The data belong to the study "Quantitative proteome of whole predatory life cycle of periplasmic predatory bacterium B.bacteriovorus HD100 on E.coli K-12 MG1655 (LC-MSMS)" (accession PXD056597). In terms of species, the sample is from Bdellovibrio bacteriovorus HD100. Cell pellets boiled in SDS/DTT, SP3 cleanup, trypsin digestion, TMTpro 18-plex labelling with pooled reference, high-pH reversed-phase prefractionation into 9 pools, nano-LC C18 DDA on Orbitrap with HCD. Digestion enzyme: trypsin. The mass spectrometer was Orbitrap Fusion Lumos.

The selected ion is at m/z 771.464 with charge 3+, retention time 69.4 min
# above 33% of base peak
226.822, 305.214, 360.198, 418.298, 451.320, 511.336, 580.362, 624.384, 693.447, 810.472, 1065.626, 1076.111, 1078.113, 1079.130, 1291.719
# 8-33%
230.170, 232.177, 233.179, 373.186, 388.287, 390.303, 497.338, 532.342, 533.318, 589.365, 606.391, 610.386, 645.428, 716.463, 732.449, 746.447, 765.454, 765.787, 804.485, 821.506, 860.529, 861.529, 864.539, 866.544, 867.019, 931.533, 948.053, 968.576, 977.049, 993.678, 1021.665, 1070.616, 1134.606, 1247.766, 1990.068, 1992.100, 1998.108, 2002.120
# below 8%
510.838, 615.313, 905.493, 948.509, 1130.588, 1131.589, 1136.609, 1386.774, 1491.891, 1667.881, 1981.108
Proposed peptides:
- (+304.21)-LNGK(+304.21)PEPFQLEK(+304.21)	almost certain, 99%
Formula: C88[13C]21H177N19[15N]6O28
Calculated monoisotopic mass: 2311.3722 Da
Matched intensity: 52%
Backbone bonds with an ion: 10 of 11
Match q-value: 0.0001
From protein: Putative pseudouridylate synthase (Bd3264, Q6MIA3)
Protein positions: 118-129
Taxon: Bdellovibrio bacteriovorus
Measured neutral mass: 2311.370 Da
Peak identities: cleaved tag 305.214, internal PFQ 373.186, a(1) 390.303, b(1) 418.298, y(1) 451.320, b(4)++ 511.336, b(2) 532.342, y(6)++ 533.318, y(2) 580.362, b(3) 589.365, internal PFQLE 615.313, b(6)++ 624.384, y(3) 693.447, b(8)++ 746.447, precursor-H2O+++ 765.454, precursor-NH3+++ 765.787, y(4)-NH3 804.485, b(9)++ 810.472, y(4) 821.506, b(10)++ 867.019, b(11)++ 931.533, y(11)++ 948.053, y(5) 968.576, b(4) 1021.665, y(6) 1065.626, b(6) 1247.766, y(8) 1291.719, b(8) 1491.891